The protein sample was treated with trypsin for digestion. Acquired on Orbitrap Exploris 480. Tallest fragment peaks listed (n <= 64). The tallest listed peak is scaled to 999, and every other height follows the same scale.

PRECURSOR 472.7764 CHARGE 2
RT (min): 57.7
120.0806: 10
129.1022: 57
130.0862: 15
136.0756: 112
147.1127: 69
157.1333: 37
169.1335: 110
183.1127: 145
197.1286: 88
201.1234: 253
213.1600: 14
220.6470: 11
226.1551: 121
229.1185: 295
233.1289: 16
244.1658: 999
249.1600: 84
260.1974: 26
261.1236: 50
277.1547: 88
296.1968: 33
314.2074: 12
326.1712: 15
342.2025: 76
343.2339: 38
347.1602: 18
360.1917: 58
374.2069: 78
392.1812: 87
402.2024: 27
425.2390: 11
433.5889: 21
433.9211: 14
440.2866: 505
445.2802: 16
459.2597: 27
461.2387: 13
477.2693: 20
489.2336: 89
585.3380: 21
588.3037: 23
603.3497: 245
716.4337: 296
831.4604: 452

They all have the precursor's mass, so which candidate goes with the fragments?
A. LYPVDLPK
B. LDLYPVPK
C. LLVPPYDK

Candidate B: LDLYPVPK. Number of matched b and y ions: 6 for A, 10 for B and 2 for C.

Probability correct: 0.99
Peak labels: 147.11: y1, 244.17: y2, 343.23: y3, 440.29: y4, 220.65: y4++, 603.35: y5, 716.43: y6, 831.46: y7, 229.12: b2, 342.20: b3, 129.10: y1-H2O, 130.09: y1-NH3, 226.16: y2-H2O, 201.12: a2, 314.21: a3, 169.13: int(PV-CO), 197.13: int(PV), 233.13: int(YP-CO), 249.16: int(LY-CO), 261.12: int(YP), 277.15: int(LY), 360.19: int(YPV), 374.21: int(LYP), 392.18: int(DLY), 489.23: int(DLYP), 136.08: imm(Y)